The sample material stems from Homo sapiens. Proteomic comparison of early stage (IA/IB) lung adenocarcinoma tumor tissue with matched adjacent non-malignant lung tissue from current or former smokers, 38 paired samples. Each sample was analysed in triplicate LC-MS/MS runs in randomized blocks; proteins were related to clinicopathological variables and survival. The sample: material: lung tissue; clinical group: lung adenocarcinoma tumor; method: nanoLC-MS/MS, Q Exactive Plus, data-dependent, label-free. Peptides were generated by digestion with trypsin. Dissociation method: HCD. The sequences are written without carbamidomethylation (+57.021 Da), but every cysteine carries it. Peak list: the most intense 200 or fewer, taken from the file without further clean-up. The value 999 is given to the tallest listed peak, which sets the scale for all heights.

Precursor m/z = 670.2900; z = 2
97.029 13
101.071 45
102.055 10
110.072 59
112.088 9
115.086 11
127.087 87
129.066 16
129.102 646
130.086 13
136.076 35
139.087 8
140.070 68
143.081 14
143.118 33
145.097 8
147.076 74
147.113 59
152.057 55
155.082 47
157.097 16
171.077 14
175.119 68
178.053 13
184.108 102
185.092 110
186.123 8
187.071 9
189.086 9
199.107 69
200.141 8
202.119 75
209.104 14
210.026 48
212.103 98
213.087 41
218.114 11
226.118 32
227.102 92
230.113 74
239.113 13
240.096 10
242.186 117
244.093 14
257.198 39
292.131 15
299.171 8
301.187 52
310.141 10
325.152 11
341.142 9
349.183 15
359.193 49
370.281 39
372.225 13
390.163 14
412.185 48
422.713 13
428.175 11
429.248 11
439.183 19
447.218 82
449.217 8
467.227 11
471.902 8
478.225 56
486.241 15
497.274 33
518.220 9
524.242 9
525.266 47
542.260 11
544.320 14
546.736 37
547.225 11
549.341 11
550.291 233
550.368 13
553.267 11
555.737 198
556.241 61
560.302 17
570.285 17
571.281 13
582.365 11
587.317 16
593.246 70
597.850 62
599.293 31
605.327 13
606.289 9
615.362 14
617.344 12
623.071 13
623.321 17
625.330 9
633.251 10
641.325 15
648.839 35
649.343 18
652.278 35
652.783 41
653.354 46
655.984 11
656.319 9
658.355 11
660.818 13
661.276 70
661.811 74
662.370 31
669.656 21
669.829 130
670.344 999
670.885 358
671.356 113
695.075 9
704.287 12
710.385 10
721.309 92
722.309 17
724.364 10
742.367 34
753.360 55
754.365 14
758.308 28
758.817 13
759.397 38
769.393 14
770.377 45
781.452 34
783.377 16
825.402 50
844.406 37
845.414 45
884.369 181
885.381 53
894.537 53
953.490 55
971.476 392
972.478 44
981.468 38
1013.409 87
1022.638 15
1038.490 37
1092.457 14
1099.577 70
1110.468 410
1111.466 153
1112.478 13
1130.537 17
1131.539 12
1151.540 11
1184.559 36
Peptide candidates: {"QTPEYQN[Deamidated]ESSR": "high, 95%"}
Modified residues: deamidation on N7 | Molecular formula: C54H82N16O24 | Calculated mass: 1338.5688 Da | Mass error: -2.5 ppm | Bonds covered: 8 of 10 | From protein: Lysosomal acid phosphatase (ACP2, P11117) | Location: 171-181 | Protein's organism: Homo sapiens | Residues the ladder does not order: Q1-T2
Fragment matches:
mz,ion
175.119,y1
349.183,y3
478.225,y4
593.246,y5
721.309,y6
884.369,y7
1013.409,y8
1110.468,y9
555.737,y9^2
230.113,b2
704.287,y6-17
1092.457,y9-18
546.736,y9-18^2
547.225,y9-17^2
212.103,b2-18
213.087,b2-17
310.141,b3-17
439.183,b4-17
101.071,a1
202.119,a2
299.171,a3
661.276,prec-18^2
390.163,int PEY
518.220,int PEYQ
633.251,int PEYQN[Deamidated]
102.055,immonium E
112.088,immonium R-17
136.076,immonium Y
556.241,y9^2 iso1
722.309,y6 iso1
885.381,y7 iso1
1111.466,y9 iso1
1112.478,y9 iso2